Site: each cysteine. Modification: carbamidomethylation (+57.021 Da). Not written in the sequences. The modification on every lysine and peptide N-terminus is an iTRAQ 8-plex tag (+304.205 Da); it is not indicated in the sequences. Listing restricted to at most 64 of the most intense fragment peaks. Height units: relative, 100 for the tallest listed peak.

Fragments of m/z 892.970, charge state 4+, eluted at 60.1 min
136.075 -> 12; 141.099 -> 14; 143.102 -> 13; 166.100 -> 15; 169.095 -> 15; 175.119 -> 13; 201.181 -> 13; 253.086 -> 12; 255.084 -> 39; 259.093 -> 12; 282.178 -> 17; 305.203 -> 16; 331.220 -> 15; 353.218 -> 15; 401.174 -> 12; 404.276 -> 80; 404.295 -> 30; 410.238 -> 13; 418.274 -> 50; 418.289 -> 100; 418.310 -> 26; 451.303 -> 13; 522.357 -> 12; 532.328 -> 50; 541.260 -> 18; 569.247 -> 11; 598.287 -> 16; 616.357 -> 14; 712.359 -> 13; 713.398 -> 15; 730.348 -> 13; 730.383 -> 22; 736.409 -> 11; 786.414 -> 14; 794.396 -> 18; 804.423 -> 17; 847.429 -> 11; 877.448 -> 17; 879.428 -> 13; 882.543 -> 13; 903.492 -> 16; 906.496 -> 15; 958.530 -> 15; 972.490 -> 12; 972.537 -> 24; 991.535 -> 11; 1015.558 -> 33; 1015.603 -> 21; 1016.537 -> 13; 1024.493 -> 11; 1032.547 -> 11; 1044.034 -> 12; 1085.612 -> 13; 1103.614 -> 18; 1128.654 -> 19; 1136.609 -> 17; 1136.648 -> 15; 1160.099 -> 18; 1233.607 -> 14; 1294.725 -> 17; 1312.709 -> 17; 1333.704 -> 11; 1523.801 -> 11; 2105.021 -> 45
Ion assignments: 136.08 [imm(Y)], 175.12 [y1], 331.22 [y2], 353.22 [internal PAAL], 404.28 [b1], 616.36 [b3], 712.36 [y5-H2O], 730.38 [y5], 786.41 [b5-H2O], 794.40 [y13-NH3(2+)], 804.42 [b5], 903.49 [b6], 972.49 [y17-NH3(2+)], 972.54 [b7-H2O], 1024.49 [y18(2+)], 1044.03 [y19-H2O(2+)], 1085.61 [b8-H2O], 1103.61 [b8], 1160.10 [y21(2+)], 1233.61 [y22(2+)], 1333.70 [y24(2+)], 2105.02 [y19]
Peptide: VPDSTVSIFTIGSTSPAALLYDALDHFDRR [90%]
Modifications: only the fixed ones
Chemical formula: C153[13C]7H250N41[15N]O50
Theoretical neutral mass: 3567.8516 Da
Explained intensity: 34%
Bonds covered: 11 of 29
Organism: Arachis hypogaea
Precursor neutral mass: 3567.851 Da
Order not fixed by the main ion series: P2-D3, S4-T5, S7-I8, T10-I11, S13-D25, H26-D28

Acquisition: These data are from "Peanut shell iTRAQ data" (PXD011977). Biological source: Arachis hypogaea. Sample details: run type: fraction series; material: shell; extract: high-pH reversed-phase peptide fraction; itraq channels: mixed treatment conditions. The peptides come from proteins digested with trypsin. Data were collected on TripleTOF 5600.